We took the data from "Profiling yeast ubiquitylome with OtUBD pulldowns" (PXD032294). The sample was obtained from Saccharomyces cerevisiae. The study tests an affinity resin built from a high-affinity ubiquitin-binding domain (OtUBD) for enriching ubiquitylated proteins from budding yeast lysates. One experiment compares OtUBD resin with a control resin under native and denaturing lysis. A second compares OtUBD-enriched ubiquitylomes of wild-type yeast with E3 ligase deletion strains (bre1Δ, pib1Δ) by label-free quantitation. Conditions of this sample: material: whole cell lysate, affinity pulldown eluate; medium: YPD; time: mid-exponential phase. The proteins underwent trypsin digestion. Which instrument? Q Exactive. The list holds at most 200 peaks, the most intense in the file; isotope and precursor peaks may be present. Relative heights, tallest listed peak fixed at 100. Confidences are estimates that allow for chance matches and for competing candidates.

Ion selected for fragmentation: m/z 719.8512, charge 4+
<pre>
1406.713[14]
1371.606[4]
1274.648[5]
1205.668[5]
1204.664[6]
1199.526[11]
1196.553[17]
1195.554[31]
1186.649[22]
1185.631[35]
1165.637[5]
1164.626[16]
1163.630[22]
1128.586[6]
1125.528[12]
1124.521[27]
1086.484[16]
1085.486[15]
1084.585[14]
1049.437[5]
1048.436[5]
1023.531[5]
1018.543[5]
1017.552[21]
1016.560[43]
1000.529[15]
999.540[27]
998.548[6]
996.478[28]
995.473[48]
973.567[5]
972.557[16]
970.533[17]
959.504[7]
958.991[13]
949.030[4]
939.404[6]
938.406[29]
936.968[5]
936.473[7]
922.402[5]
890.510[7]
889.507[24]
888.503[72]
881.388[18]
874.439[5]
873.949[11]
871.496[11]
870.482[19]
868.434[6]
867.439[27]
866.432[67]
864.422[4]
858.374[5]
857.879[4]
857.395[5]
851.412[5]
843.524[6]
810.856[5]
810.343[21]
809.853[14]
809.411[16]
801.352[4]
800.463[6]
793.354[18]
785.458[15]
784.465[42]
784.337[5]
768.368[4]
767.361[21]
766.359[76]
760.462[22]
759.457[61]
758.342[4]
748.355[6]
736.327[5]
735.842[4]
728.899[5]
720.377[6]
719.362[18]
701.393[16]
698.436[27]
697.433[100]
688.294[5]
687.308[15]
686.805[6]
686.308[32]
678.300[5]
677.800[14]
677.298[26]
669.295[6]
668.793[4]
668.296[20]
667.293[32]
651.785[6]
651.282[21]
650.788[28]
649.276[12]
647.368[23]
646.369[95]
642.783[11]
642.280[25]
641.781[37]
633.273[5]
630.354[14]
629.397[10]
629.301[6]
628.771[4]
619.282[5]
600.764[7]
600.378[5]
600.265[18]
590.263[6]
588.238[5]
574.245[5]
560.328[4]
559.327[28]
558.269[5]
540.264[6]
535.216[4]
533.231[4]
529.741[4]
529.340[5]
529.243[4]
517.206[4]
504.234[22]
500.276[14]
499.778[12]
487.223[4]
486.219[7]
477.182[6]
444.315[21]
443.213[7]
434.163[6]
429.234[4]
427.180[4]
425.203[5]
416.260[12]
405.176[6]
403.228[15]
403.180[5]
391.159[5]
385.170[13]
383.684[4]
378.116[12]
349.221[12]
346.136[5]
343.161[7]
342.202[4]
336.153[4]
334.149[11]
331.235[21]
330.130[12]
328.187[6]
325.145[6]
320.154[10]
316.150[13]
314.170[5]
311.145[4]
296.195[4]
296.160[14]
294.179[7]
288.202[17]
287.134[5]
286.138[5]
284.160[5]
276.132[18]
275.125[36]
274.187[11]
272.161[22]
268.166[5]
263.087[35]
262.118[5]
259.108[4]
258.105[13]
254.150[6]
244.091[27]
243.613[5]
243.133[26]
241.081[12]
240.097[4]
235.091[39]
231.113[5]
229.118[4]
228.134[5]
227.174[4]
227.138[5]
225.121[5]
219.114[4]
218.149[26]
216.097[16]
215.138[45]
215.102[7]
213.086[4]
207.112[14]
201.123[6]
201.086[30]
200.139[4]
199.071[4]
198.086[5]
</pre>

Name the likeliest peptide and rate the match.
HHQTYVN[Deamidated]GFNTAVDQFQELSDLLAK
Reliability: 0.98

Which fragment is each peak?
218.15 is y2, 331.24 is y3, 444.32 is y4, 646.37 is y6, 759.46 is y7, 888.50 is y8, 1016.56 is y9, 1163.63 is y10, 1406.71 is y12, 275.13 is b2, 403.18 is b3, 504.23 is b4, 667.29 is b5, 334.15 is b5++, 766.36 is b6, 383.68 is b6++, 881.39 is b7, 938.41 is b8, 1085.49 is b9, 1199.53 is b10, 600.27 is b10++, 650.79 is b11++, 1371.61 is b12, 686.31 is b12++, 735.84 is b13++, 793.35 is b14++, 529.24 is b14+++, 857.40 is b15++, 200.14 is y2-H2O, 201.12 is y2-NH3, 870.48 is y8-H2O, 998.55 is y9-H2O, 999.54 is y9-NH3, 499.78 is y9-H2O++, 500.28 is y9-NH3++, 1274.65 is y11-NH3, 385.17 is b3-H2O, 486.22 is b4-H2O, 243.61 is b4-H2O++, 649.28 is b5-H2O, 325.15 is b5-H2O++, 748.36 is b6-H2O, 641.78 is b11-H2O++, 677.30 is b12-H2O++, 784.34 is b14-H2O++, 922.40 is b16-NH3++, 198.09 is int. NT-H2O, 215.10 is int. VN[Deamidated], 215.14 is int. EL-CO, 216.10 is int. NT, 225.12 is int. EL-H2O, 227.17 is int. LL, 229.12 is int. DL, 243.13 is int. EL, 244.09 is int. DQ, 254.15 is int. TAV-H2O, 262.12 is int. FN, 272.16 is int. TAV, 276.13 is int. QF, 286.14 is int. AVD, 287.13 is int. NTA, 316.15 is int. LSD, 342.20 is int. DLL, 343.16 is int. VDQ, 391.16 is int. DQF, 405.18 is int. FQE, 429.23 is int. LSDL, 434.16 is int. N[Deamidated]GFN, 533.23 is int. QFQE, 487.22 is b4-H2O M+1, 600.76 is b10++ M+1, 642.28 is b11-H2O++ M+1, 642.78 is b11-H2O++ M+2, 647.37 is y6 M+1, 668.30 is b5 M+1, 669.30 is b5 M+2, 677.80 is b12-H2O++ M+1, 678.30 is b12-H2O++ M+2, 686.81 is b12++ M+1, 760.46 is y7 M+1, 767.36 is b6 M+1, 768.37 is b6 M+2, 889.51 is y8 M+1, 890.51 is y8 M+2, 939.40 is b8 M+1, 1086.48 is b9 M+1, 1164.63 is y10 M+1, 1165.64 is y10 M+2

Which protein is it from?
Superoxide dismutase [Mn], mitochondrial (SOD2, P00447), residues 56 to 80.